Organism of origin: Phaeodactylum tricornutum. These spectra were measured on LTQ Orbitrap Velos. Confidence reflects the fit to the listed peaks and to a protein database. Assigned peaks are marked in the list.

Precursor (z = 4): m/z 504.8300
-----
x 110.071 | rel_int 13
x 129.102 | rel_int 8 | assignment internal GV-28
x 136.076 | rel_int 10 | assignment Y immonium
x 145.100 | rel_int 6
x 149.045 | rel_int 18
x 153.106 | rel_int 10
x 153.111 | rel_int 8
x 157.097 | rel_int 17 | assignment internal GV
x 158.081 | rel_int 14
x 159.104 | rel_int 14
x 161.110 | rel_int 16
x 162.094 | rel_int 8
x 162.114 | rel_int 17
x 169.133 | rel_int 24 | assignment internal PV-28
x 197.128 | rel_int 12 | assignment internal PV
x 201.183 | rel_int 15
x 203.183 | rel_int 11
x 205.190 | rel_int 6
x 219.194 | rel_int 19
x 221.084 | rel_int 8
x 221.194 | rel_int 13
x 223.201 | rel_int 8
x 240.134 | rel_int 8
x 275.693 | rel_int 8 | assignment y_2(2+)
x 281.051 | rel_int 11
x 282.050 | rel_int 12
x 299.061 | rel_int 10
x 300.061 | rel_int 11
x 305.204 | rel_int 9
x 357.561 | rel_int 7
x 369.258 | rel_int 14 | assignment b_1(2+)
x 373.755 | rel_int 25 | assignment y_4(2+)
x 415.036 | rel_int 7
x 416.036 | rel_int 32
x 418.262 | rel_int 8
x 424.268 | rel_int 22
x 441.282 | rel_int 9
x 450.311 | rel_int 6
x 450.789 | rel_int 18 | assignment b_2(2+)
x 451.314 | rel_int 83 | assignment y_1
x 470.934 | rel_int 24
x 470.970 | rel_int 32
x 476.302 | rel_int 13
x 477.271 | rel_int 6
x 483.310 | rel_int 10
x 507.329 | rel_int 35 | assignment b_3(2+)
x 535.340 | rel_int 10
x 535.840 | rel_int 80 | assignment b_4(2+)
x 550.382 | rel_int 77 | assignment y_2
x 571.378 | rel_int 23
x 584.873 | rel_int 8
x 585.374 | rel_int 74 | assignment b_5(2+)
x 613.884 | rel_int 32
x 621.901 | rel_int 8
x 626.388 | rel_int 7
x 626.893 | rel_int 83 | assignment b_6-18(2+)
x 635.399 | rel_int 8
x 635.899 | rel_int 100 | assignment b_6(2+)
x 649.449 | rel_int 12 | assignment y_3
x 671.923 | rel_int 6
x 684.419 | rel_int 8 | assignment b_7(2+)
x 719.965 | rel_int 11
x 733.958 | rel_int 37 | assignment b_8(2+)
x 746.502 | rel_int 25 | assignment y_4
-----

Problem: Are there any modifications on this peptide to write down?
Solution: Yes (an iTRAQ 8-plex tag on the N-terminus, an iTRAQ 8-plex tag on K1 and an iTRAQ 8-plex tag on K10).

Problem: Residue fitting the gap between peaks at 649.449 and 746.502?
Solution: With a residue mass of 97.053, proline (P) matches the gap of 97.053.

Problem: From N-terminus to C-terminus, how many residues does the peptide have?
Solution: A total of 10 residues.

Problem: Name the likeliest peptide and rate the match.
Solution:
#1 [+304.2054]-K[+304.2054]YLGVTPVVK[+304.2054], 0.99